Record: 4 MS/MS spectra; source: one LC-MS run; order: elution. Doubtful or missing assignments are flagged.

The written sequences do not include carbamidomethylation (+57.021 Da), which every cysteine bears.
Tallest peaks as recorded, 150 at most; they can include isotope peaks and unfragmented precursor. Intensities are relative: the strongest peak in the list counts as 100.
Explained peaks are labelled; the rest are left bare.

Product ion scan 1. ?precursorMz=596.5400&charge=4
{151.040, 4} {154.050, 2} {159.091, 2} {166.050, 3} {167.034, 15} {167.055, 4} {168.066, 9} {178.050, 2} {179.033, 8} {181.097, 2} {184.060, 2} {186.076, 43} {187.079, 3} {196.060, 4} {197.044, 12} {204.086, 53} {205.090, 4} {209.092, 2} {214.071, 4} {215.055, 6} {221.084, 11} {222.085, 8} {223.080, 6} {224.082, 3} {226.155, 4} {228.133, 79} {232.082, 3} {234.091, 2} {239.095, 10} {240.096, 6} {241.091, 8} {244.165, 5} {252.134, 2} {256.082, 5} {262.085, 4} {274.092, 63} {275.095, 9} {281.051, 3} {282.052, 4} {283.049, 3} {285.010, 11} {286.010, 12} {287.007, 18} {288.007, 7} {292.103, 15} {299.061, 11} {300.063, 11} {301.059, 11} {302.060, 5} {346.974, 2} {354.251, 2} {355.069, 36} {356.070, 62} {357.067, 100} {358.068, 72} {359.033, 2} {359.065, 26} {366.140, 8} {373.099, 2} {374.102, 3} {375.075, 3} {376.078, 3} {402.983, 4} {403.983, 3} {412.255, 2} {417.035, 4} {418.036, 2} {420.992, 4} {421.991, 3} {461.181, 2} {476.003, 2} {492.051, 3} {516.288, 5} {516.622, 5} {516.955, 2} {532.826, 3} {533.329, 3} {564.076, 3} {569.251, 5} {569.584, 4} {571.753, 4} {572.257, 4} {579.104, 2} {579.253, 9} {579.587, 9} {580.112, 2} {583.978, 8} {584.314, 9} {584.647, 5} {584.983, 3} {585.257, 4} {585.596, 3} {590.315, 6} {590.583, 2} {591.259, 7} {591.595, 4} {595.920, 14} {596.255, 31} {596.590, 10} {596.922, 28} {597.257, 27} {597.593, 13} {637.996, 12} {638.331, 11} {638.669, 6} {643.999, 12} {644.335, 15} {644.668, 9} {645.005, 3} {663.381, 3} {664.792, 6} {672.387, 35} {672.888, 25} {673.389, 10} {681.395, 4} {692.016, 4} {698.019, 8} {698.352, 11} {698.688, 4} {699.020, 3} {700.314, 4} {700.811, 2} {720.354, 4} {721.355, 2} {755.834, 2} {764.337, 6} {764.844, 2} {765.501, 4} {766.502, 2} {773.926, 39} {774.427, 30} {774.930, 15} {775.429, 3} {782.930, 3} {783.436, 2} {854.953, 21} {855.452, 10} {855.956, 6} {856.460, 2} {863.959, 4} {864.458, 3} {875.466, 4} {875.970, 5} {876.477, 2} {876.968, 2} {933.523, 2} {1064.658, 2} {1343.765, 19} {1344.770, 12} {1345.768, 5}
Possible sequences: not identified

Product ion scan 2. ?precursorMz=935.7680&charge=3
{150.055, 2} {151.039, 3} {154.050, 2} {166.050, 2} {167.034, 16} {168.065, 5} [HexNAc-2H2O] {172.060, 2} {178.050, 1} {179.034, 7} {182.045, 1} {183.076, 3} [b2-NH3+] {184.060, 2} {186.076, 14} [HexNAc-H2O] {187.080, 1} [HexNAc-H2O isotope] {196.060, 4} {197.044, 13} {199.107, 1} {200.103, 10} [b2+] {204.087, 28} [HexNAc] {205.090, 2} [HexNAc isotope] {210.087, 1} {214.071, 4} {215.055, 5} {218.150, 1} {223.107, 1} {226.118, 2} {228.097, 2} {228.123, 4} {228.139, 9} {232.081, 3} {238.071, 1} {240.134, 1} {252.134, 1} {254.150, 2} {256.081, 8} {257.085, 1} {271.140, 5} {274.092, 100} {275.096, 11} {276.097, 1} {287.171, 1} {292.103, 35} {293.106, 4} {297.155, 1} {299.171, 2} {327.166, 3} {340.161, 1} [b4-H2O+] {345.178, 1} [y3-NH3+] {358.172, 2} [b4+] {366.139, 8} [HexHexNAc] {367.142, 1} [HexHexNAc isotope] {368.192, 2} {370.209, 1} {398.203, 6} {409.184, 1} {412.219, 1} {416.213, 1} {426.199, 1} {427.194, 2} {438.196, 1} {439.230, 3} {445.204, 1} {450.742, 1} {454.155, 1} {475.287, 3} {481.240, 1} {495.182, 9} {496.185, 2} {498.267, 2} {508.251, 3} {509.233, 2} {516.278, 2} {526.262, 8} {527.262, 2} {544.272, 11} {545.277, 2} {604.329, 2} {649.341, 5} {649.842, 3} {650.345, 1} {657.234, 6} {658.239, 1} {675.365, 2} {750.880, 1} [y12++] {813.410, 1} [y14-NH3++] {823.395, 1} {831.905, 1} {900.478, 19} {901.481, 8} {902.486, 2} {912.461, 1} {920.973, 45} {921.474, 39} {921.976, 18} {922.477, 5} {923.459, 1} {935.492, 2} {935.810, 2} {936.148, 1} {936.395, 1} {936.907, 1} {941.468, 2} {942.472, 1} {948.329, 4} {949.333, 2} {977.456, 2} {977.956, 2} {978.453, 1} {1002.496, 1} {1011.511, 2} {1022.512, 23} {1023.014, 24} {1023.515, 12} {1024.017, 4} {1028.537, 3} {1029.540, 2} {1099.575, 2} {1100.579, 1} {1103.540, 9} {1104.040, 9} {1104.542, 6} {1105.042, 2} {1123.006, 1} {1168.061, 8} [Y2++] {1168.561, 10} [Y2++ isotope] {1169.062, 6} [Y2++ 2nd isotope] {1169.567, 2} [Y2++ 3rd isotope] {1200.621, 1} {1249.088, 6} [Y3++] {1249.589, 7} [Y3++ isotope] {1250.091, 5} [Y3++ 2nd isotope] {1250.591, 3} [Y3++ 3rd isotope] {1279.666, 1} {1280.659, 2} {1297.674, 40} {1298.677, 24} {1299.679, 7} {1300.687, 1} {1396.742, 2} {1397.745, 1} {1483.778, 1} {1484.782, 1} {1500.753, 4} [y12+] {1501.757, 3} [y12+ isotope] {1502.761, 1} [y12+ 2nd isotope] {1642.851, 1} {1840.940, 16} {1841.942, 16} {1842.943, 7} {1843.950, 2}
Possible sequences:
1. QASAASYFQKRNSQTNK plus an N-glycan near 876 Da; its composition is open (prob. 0.90)

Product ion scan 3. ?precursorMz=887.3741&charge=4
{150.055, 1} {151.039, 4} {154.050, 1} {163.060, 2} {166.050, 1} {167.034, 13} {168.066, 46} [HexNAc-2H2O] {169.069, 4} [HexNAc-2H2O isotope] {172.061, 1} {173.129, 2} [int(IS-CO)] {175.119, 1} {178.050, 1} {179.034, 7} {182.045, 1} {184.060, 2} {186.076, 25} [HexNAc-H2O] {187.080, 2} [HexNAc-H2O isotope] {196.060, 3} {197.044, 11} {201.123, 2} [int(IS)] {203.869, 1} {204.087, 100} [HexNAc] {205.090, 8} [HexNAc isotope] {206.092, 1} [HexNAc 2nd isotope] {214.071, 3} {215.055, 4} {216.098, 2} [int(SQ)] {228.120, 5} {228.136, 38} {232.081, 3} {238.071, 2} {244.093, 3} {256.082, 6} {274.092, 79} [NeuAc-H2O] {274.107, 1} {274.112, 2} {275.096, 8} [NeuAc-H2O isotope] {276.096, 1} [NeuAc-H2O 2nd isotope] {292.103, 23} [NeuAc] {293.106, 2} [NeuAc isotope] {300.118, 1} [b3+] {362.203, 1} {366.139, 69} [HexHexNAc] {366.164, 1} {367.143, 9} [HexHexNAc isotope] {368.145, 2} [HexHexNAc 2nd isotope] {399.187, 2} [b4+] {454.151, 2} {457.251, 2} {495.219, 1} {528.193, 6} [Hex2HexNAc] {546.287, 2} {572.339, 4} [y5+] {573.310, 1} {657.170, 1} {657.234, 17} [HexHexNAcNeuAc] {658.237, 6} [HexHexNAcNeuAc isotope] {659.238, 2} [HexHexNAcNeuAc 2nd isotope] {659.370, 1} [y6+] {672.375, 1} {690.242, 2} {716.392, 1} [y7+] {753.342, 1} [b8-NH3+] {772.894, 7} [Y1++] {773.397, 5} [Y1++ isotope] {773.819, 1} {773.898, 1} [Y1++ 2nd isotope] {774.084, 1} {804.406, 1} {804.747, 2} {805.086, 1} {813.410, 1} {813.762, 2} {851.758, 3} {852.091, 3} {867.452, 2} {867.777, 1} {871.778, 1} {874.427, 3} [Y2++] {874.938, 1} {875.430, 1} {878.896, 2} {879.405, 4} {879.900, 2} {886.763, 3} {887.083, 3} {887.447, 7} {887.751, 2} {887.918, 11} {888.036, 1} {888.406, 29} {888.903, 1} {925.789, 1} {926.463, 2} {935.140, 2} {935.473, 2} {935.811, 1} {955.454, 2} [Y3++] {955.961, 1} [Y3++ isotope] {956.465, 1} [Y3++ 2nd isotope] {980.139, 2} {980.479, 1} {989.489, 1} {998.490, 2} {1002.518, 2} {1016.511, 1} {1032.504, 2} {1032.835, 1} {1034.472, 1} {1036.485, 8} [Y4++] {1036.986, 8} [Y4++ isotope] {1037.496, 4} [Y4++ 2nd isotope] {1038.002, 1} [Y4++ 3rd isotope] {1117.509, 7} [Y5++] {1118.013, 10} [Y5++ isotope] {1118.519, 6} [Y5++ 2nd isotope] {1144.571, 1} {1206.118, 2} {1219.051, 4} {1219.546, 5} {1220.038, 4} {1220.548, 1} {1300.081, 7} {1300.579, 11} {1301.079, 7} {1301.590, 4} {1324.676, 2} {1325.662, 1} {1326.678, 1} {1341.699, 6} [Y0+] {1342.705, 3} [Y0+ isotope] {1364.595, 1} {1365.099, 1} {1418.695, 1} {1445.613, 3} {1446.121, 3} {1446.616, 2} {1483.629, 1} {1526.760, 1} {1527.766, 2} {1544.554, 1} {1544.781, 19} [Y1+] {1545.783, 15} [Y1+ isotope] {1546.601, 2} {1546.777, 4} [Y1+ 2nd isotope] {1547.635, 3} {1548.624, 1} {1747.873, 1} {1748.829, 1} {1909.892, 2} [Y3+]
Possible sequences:
1. SPDVIN(HexNAc4Hex5NeuAc2)GSPISQK (prob. 0.90)
Explained intensity: 63%

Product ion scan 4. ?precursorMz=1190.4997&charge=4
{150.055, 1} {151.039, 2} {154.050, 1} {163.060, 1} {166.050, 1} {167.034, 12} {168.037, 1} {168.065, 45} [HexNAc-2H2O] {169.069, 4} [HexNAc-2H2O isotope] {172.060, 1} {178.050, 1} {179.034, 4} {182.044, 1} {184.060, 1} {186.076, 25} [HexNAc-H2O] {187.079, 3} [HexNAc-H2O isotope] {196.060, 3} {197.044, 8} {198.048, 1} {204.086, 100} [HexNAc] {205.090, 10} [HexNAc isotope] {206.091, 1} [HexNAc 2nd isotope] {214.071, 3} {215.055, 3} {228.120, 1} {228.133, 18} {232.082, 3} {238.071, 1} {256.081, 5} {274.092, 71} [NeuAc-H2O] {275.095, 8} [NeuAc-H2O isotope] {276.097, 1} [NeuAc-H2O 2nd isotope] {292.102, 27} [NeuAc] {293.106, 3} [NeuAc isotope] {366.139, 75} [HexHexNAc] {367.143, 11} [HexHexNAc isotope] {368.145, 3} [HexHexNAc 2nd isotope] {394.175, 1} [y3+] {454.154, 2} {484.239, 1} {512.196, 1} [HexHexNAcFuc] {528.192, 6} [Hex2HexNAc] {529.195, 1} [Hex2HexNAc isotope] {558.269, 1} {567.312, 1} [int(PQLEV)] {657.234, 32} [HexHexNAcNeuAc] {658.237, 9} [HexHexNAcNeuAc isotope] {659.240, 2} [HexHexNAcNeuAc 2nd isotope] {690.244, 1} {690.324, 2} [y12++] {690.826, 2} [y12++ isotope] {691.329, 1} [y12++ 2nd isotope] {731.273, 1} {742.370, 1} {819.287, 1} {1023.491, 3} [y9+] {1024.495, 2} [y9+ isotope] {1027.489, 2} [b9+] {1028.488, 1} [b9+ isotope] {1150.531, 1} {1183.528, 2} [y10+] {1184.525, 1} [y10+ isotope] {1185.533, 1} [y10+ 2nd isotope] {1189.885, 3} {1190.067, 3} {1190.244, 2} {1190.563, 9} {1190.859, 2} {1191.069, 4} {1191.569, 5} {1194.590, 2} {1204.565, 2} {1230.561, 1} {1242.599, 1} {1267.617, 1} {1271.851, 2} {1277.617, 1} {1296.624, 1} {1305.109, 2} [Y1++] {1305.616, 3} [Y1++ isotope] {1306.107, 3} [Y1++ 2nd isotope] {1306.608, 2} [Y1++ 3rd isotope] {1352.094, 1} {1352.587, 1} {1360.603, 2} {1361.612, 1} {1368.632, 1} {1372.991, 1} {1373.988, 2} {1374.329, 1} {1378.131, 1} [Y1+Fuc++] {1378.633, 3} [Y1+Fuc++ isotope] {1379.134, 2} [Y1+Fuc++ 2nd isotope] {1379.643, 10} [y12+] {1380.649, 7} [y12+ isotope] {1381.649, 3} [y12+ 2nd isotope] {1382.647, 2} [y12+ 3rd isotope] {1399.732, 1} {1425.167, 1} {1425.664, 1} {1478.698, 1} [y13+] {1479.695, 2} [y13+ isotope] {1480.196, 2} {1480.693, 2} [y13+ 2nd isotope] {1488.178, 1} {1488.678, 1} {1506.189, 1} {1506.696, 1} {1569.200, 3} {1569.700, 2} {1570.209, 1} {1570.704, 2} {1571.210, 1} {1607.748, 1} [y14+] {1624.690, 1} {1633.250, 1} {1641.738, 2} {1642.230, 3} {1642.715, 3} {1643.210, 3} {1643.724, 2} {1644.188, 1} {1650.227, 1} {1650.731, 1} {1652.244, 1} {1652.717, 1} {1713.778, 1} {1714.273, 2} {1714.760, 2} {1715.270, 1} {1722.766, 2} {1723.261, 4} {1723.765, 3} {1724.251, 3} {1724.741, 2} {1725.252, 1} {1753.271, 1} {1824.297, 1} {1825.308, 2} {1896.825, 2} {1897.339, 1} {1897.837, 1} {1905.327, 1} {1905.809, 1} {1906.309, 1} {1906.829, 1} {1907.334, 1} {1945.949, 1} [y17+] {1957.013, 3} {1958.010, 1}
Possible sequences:
1. N(HexNAc4Hex5Fuc1NeuAc2)VSCPQLEVPVCPSGFQLSCK with an M+2 precursor (prob. 0.90)
Explained intensity: 70%

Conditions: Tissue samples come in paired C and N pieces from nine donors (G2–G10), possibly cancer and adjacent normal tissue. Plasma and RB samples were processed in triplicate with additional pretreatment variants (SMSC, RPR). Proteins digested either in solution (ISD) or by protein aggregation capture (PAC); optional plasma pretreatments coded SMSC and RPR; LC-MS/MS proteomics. Experimental condition: material: serum. Digestion protease: trypsin. Fragmentation method: HCD.